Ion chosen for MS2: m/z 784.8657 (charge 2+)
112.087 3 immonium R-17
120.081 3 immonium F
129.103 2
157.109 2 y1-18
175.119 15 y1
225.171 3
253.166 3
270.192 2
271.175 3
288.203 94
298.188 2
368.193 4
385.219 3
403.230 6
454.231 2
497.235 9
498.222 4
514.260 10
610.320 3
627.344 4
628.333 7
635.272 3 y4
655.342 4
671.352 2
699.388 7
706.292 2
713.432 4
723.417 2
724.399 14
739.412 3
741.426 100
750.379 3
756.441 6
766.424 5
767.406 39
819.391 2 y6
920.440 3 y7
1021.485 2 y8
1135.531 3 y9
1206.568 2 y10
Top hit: GGFTANTTLAHYC[+57.0215]R
Reliability: fairly confident, 90%
Could also be: -
Modified residues: carbamidomethylation on C13 | Formula: C67H101N21O21S | Theoretical neutral mass: 1567.7202 Da | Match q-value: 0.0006 | Neutral mass: 1567.717 Da | Residues the ladder does not order: G1-T4, L9-A10, H11-C13

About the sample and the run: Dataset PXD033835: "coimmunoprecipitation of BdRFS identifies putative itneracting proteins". The sample was obtained from Brachypodium distachyon. Experimental condition: material: leaf; health: healthy; extract: co-immunoprecipitation eluate, in-gel trypsin digest. Peptides were produced with trypsin as the protease. The instrument used was Q Exactive HF. Processing: isotope clusters collapsed and converted to charge 1; other peaks left as measured.